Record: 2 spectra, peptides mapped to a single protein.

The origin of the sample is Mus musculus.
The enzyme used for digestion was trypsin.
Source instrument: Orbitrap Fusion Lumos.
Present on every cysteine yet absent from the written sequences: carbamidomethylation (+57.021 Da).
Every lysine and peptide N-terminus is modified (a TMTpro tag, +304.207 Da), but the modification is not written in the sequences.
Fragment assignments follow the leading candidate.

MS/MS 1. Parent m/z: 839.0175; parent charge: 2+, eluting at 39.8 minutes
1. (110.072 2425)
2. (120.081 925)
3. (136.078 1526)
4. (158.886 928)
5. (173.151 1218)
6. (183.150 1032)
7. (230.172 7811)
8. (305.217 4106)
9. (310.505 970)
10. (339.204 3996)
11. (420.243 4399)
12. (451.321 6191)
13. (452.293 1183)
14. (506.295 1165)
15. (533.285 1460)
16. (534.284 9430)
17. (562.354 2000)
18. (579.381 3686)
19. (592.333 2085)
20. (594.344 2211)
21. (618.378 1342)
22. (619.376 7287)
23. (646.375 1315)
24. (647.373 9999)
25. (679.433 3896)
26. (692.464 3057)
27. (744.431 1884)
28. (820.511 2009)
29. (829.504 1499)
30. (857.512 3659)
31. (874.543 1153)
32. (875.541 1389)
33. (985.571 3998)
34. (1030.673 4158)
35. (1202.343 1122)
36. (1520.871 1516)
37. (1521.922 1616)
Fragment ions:
451.321  y1 +K
579.381  y2 +Q
692.464  y3 +I
820.511  y4 +Q
1030.673  y6 +PI
420.243  b1 +D
534.284  b2 +N
647.373  b3 +L
744.431  b4 +P
857.512  b5 +I
985.571  b6 +Q
562.354  y2-NH3
506.295  a2
619.376  a3
339.204  internal PIQ
305.217  whole tag
ID: DNLPIQIQK (near certain)

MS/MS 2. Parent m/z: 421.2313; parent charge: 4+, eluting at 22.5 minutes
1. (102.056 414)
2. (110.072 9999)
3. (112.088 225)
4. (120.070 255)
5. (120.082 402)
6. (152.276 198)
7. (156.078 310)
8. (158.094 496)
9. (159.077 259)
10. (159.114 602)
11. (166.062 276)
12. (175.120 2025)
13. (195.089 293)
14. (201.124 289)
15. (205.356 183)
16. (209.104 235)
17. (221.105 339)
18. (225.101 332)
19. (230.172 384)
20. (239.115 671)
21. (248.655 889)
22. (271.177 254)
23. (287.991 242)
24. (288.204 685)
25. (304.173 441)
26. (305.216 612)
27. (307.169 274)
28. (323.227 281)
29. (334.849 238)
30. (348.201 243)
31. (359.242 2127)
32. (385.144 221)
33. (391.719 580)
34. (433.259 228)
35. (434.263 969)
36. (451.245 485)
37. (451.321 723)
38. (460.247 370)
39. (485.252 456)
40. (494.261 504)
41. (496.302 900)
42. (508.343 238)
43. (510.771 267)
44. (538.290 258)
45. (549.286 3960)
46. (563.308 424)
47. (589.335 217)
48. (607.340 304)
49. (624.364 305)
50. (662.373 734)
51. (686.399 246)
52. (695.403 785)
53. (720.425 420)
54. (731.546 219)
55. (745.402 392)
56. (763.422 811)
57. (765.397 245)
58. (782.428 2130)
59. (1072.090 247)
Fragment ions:
175.120  y1 +R
288.204  y2 +L
359.242  y3 +A
496.302  y4 +H
248.655  y4(2+)
624.364  y5 +Q
695.403  y6 +A
348.201  y6(2+)
782.428  y7 +S
391.719  y7(2+)
460.247  y8(2+) +H
307.169  y8(3+)
510.771  y9(2+) +T
434.263  b1 +E
549.286  b2 +D
662.373  b3 +I
763.422  b4 +T
494.261  b6(2+) +HS
158.094  y1-NH3
271.177  y2-NH3
607.340  y5-NH3
304.173  y5-NH3(2+)
765.397  y7-NH3
451.245  y8-H2O(2+)
745.402  b4-H2O
485.252  b6-H2O(2+)
159.077  internal SA
209.104  internal HA
221.105  internal TH-H2O
225.101  internal HS
239.115  internal TH
102.056  Imm-E
110.072  Imm-H
112.088  Imm-R-NH3
305.216  whole tag
ID: EDITHSAQHALR (near certain)

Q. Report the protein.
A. Spermatid perinuclear RNA-binding protein (Strbp, Q91WM1).

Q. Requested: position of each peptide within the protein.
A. DNLPIQIQK (123-131), EDITHSAQHALR (304-315).

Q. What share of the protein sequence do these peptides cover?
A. Covered: 21 of 672 residues = 3%.